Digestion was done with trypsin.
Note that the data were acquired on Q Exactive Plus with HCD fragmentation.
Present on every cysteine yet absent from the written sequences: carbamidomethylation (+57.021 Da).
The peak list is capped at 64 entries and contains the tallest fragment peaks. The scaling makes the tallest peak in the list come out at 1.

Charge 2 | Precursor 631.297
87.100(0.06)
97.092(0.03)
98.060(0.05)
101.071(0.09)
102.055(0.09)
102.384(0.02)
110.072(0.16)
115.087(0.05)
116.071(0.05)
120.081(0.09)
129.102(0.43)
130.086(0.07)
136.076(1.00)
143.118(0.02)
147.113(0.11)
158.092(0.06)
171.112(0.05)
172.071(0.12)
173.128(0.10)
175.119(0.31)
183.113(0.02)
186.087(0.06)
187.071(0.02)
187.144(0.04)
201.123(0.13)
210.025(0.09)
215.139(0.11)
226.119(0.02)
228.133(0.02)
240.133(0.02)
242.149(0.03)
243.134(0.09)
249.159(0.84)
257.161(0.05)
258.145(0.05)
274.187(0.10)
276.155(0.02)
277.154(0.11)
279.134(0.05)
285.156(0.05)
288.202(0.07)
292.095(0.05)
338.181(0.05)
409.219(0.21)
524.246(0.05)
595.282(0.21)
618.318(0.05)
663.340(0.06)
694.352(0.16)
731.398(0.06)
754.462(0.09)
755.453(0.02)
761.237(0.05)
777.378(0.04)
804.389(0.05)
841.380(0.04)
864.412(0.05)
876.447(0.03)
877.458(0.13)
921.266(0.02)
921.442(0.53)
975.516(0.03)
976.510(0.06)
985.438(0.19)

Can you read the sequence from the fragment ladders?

The neutral mass is 1260.579 Da for the 2+ precursor at m/z 631.297.

y ions read from the C-terminal end; the starting point is water plus a proton (19.018):
y1 175.119: +156.101 = R
y2 338.181: +163.062 = Y
y3 409.219: +71.038 = A
y4 524.246: +115.027 = D
y5 595.282: +71.036 = A
y6 694.352: +99.070 = V
y7 841.380: +147.028 = M(+15.99)
y9 985.438: +144.058 = a mass that would fit G + S
Gap from the last y ion to MH+: 276.15 = a mass that would fit L/I + Y

These singly charged ions give only part of the sequence: [276.15][144.058]M[+15.9949]VADAYR.

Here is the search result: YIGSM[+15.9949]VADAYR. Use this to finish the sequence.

276.15 = YI (calculated 276.147)
144.058 = GS (calculated 144.053)
The whole peptide comes to 1260.581 Da, against 1260.579 measured.

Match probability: 0.99
Marked peaks: [(136.076, "imm Y"), (249.159, "a2"), (921.442, "y9-CH4SO"), (175.119, "y1"), (595.282, "y5"), (409.219, "y3"), (985.438, "y9"), (694.352, "y6"), (277.154, "b2"), (158.092, "y1-NH3"), (524.246, "y4"), (338.181, "y2"), (258.145, "internal-IGS"), (292.095, "internal-GSM[+15.9949]"), (171.112, "internal-IG"), (841.380, "y7"), (143.118, "internal-IG-CO"), (240.133, "internal-IGS-H2O"), (187.071, "internal-AD")]